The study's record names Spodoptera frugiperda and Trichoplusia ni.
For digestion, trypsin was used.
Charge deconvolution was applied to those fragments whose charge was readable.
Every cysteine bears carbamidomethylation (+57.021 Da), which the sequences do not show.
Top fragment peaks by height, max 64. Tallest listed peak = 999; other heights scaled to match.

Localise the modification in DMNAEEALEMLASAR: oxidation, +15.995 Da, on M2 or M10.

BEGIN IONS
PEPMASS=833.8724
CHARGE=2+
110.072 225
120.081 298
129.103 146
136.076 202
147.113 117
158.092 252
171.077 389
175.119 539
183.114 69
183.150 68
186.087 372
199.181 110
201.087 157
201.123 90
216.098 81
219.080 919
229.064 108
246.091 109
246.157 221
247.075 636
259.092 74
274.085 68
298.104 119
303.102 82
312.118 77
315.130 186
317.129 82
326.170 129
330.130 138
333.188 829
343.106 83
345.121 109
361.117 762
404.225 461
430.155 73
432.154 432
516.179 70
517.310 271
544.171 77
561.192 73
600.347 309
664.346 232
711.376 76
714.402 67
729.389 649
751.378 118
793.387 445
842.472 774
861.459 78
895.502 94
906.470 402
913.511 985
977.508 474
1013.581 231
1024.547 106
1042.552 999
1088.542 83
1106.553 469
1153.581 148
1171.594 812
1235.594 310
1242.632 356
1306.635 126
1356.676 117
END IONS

The site is M10: DMNAEEALEM[+15.9949]LASAR. The ion evidence from b_2 at 247.075, b_3 at 361.117 and y_9 at 977.508 matches a modified M10 and not a modification on M2.

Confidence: almost certain, 99%
What each peak is: 158.09 = y_1-NH3, 175.12 = y_1, 186.09 = internal-NA, 201.09 = internal-AE, 219.08 = a_2, 229.06 = b_2-H2O, 246.09 = internal-MN, 246.16 = y_2, 247.08 = b_2, 259.09 = internal-EE, 312.12 = internal-AEE-H2O, 315.13 = internal-NAE, 317.13 = internal-MNA, 330.13 = internal-AEE, 333.19 = y_3, 343.11 = b_3-H2O, 361.12 = b_3, 404.23 = y_4, 432.15 = b_4, 517.31 = y_5, 544.17 = b_5-NH3, 561.19 = b_5, 600.35 = y_6-CH4SO, 664.35 = y_6, 729.39 = y_7-CH4SO, 793.39 = y_7, 842.47 = y_8-CH4SO, 906.47 = y_8, 913.51 = y_9-CH4SO, 977.51 = y_9, 1042.55 = y_10-CH4SO, 1088.54 = y_10-H2O, 1106.55 = y_10, 1171.59 = y_11-CH4SO, 1235.59 = y_11, 1242.63 = y_12-CH4SO, 1306.64 = y_12, 1356.68 = y_13-CH4SO